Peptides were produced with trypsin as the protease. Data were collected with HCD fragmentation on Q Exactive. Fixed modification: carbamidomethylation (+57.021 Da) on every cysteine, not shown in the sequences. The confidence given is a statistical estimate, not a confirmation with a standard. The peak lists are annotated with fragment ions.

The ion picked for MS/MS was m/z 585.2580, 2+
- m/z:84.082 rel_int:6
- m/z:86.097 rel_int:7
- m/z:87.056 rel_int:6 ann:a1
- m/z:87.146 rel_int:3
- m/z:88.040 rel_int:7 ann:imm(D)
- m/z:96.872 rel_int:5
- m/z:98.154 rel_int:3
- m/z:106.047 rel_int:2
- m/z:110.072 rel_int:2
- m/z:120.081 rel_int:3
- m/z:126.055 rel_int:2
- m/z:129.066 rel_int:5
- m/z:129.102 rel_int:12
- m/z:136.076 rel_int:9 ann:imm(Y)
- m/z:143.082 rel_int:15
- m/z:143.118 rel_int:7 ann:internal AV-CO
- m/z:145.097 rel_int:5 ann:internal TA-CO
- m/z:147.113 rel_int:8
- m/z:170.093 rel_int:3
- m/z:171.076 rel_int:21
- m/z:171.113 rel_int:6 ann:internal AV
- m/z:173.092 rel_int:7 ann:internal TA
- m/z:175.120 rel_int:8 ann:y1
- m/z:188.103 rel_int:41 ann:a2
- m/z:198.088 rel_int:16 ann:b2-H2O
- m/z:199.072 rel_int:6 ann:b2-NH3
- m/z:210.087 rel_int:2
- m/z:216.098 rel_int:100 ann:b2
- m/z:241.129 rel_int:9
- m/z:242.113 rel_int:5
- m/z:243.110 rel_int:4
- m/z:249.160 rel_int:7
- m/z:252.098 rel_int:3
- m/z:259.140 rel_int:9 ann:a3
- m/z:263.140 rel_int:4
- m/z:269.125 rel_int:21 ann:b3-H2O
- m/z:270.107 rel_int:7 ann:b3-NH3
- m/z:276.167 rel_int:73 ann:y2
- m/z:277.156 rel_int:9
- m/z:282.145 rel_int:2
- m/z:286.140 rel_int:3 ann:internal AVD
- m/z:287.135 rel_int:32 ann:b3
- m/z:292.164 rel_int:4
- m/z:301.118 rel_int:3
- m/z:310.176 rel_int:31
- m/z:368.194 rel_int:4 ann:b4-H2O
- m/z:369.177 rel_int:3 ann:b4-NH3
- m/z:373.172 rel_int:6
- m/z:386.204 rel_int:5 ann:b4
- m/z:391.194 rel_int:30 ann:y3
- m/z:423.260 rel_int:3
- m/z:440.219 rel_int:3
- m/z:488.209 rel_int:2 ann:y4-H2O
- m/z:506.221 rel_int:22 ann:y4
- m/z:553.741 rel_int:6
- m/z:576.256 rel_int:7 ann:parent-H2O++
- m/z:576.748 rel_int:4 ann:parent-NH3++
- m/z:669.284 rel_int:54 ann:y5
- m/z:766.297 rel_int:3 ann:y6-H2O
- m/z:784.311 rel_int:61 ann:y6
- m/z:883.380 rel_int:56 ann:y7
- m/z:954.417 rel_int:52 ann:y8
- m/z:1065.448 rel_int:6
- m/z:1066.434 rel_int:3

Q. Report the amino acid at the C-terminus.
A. Residue: arginine (R).

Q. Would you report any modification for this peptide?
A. Yes (deamidation on N7).

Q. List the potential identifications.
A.
* NTAVDYN[Deamidated]DTR, probability 0.99

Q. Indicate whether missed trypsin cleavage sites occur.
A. No missed cleavages.